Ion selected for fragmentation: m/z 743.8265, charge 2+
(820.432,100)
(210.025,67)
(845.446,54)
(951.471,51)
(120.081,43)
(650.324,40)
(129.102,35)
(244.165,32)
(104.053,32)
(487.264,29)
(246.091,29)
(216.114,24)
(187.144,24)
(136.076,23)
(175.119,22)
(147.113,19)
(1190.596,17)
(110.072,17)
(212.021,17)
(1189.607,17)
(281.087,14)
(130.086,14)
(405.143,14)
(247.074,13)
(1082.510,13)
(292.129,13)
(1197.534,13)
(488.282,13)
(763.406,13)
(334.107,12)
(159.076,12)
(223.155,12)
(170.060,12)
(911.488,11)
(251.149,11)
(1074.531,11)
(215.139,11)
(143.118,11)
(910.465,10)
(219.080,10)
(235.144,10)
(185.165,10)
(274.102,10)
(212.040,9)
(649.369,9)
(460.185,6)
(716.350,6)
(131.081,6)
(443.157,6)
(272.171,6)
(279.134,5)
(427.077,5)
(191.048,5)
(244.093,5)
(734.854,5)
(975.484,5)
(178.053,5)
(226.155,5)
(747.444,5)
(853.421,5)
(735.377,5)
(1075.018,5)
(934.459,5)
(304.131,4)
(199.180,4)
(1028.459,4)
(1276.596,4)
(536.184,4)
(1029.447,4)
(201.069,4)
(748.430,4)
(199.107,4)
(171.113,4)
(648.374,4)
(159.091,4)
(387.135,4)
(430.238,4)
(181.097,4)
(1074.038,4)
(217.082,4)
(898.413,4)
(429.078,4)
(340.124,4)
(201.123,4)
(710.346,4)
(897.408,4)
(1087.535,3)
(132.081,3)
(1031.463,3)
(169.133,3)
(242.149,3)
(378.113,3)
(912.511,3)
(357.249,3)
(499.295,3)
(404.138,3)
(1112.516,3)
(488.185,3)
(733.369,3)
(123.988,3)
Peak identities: y1 +R at 175.119, y4 +GPT at 430.238, y5 +G at 487.264, y6 +Y at 650.324, y7 +L at 763.406, y8 +G at 820.432, y9 +M at 951.471, y10 +M at 1082.510, y11 +D at 1197.534, b2 +AS at 159.076, b4 +MD at 405.143, b5 +M at 536.184, b4-H2O at 387.135, a2 at 131.081, internal SMD at 334.107, internal MDM at 378.113, immonium M at 104.053, immonium Y at 136.076
Peptide candidates:
- ASMDMMGLYGGPTR - 0.99
Chemical formula: C61H99N17O20S3
Matched intensity: 33%
Bonds covered: 10 of 13
From protein: 4-hydroxy-2-oxoglutarate aldolase, mitochondrial (NEMVEDRAFT_v1g82674, A7RIM3)
Taxon: Nematostella vectensis
Order taken from the database: A1-S2, G11-T13

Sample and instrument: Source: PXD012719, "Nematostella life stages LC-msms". organism=Nematostella vectensis. The sample was digested using trypsin. Instrument of acquisition: Q Exactive. The software merged each recognised isotope cluster into one peak at charge 1.